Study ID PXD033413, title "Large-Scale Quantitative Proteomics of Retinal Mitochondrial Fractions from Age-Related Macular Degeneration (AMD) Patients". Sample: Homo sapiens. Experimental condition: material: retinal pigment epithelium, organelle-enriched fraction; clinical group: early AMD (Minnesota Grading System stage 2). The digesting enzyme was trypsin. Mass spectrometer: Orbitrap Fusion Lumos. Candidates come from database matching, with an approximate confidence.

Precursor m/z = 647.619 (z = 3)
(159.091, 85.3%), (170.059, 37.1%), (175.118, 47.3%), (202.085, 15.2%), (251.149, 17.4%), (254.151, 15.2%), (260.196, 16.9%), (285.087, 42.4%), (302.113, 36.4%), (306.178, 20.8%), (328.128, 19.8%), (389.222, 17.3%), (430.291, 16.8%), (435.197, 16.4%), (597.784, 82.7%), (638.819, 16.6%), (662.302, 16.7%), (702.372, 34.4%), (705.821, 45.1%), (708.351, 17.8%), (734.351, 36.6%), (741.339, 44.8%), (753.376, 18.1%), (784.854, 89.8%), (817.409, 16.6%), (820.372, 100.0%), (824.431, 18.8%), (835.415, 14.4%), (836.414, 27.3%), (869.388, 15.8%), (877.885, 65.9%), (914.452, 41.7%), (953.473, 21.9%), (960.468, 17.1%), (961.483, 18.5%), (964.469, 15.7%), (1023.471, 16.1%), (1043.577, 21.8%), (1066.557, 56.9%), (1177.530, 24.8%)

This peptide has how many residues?
16 residues long.

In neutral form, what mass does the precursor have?
The calculation (m/z − 1.00728) × 3 returns 1939.835 Da.

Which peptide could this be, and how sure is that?
WDASASEPEYMEDVRR [confident]

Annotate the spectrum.
m/z 159.09: imm W
m/z 175.12: y1
m/z 302.11: b2
m/z 430.29: y3
m/z 597.78: y9^2+
m/z 662.30: y10^2+
m/z 705.82: y11^2+
m/z 741.34: y12^2+
m/z 784.85: y13^2+
m/z 820.37: y14^2+
m/z 877.89: y15^2+
m/z 1177.53: y9-17

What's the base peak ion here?
m/z 820.372 = y14^2+; the last 14 residues (ASASEPEYMEDVRR), charge 2+.

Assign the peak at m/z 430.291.
The ion observed at m/z 430.291 is y3. It represents the last 3 residues (VRR), charge 1+.